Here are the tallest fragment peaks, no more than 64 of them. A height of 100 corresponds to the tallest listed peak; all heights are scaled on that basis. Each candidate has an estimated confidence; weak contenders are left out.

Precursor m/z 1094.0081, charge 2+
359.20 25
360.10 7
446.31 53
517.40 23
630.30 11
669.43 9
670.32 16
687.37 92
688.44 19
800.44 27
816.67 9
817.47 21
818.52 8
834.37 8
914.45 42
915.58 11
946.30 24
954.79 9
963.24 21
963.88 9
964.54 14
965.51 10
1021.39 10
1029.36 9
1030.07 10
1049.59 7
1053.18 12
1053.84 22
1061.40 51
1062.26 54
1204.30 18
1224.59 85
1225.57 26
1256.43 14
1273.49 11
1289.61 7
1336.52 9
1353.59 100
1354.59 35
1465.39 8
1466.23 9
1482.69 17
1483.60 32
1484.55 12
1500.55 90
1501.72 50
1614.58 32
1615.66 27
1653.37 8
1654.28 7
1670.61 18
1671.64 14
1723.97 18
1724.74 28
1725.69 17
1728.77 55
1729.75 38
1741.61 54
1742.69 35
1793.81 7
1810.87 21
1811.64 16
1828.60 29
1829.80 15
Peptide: MLDVNNFEYM[+15.9949]NIGLASPDK
Estimated confidence: high
Calculated monoisotopic mass: 2186.0024 Da
Precursor mass error: -0.3 ppm
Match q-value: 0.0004
Source protein: DNA-directed RNA polymerase subunit beta' (rpoC, P37871)
Organism: Bacillus subtilis
Neutral mass: 2186.002 Da
Stretches of unproven order: M1-V4, N6-F7, I12-G13, P17-K19
Assignments: 359.20: y3 | 446.31: y4 | 517.40: y5 | 630.30: y6 | 669.43: b6-H2O or y7-H2O | 670.32: b6-NH3 or y7-NH3 | 687.37: y7 or b6 | 800.44: y8 | 817.47: b7-NH3 | 818.52: b7-NH3 isotope | 834.37: b7 | 914.45: y9 | 915.58: y9 isotope | 946.30: b8-NH3 | 963.24: b8 | 1061.40: y10 | 1224.59: y11 | 1225.57: y11 isotope | 1256.43: b10-NH3 | 1273.49: b10 | 1336.52: y12-NH3 | 1353.59: y12 | 1354.59: y12 isotope | 1482.69: b12-H2O or y13-H2O | 1483.60: b12-NH3 or y13-NH3 | 1500.55: y13 or b12 | 1614.58: y14 | 1615.66: y14 isotope | 1670.61: b14 | 1671.64: b14 isotope | 1724.74: b15-NH3 | 1725.69: b15-NH3 isotope | 1728.77: y15 | 1729.75: y15 isotope | 1741.61: b15 | 1742.69: b15 isotope | 1810.87: b16-H2O or y16-NH3 | 1828.60: b16

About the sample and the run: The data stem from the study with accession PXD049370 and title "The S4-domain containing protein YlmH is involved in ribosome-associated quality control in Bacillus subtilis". Species: Bacillus subtilis subsp. subtilis str. 168. The sample: strain: 168; material: cells; medium: LB; extract: anti-FLAG affinity pull-down, in-gel tryptic digest. The enzyme used for digestion was trypsin. MS instrument: Q Exactive Plus. MS2 resolution: low (0.5 m/z tolerance).